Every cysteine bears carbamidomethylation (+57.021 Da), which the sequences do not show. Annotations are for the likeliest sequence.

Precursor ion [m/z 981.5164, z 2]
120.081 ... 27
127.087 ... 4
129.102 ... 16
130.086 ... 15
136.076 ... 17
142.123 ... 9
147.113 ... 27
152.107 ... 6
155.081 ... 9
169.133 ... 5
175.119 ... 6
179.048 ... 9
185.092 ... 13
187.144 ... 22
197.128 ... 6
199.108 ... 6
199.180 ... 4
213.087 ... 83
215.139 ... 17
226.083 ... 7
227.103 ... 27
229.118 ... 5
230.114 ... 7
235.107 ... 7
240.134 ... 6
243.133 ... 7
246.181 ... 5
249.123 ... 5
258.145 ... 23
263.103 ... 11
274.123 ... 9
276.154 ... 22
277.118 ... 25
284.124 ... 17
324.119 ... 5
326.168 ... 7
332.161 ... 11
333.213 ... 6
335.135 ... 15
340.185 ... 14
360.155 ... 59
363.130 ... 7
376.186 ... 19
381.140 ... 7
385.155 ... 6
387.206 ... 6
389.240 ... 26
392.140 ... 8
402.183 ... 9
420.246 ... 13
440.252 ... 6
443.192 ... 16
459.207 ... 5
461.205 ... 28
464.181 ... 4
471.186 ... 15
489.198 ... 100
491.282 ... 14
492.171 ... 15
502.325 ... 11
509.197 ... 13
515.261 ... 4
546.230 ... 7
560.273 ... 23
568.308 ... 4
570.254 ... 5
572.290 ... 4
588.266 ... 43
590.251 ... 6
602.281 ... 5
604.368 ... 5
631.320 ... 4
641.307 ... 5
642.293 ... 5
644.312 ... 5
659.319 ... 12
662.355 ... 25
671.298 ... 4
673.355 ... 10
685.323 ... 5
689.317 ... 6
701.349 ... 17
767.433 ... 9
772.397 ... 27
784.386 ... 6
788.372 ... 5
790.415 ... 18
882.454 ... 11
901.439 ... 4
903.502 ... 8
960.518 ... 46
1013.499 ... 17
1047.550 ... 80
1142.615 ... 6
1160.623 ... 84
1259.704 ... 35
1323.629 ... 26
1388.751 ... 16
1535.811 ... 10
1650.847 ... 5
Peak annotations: 147.113 -> y1 +K | 276.154 -> y2 +E | 389.240 -> y3 +I | 502.325 -> y4 +I | 662.355 -> y5 +C | 790.415 -> y6 +Q | 903.502 -> y7 +L | 960.518 -> y8 +G | 1047.550 -> y9 +S | 1160.623 -> y10 +L | 1259.704 -> y11 +V | 1388.751 -> y12 +E | 1535.811 -> y13 +F | 1650.847 -> y14 +D | 215.139 -> b2 +LT | 129.102 -> y1-H2O | 130.086 -> y1-NH3 | 258.145 -> y2-H2O | 772.397 -> y6-H2O | 1142.615 -> y10-H2O | 197.128 -> b2-H2O | 685.323 -> b6-H2O | 784.386 -> b7-H2O | 187.144 -> a2 | 360.155 -> internal PDF | 376.186 -> internal FEV | 387.206 -> internal CII | 402.183 -> internal LQC | 461.205 -> internal TPDF | 489.198 -> internal PDFE | 515.261 -> internal LQCI | 588.266 -> internal PDFEV | 701.349 -> internal PDFEVL | 120.081 -> immonium F
Ranked matches:
1) LTPDFEVLSGLQCIIEK 99%
PTMs: only the fixed ones
Monoisotopic mass: 1961.0180 Da
Precursor mass error: +0.1 ppm
Matched intensity: 56%
Cleavages seen: 15 of 16
Neutral mass: 1961.018 Da
Order not fixed by the main ion series: L1-T2

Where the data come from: Species in the dataset: Spodoptera frugiperda and Trichoplusia ni. The sample: strain: Sf21; material: cells; extract: tryptic peptides, high pH reversed-phase prefractionated; method: MaxQuant Andromeda peak list, HCD FTMS. Enzyme used for proteolysis: trypsin. Charge deconvolution was applied to those fragments whose charge was readable.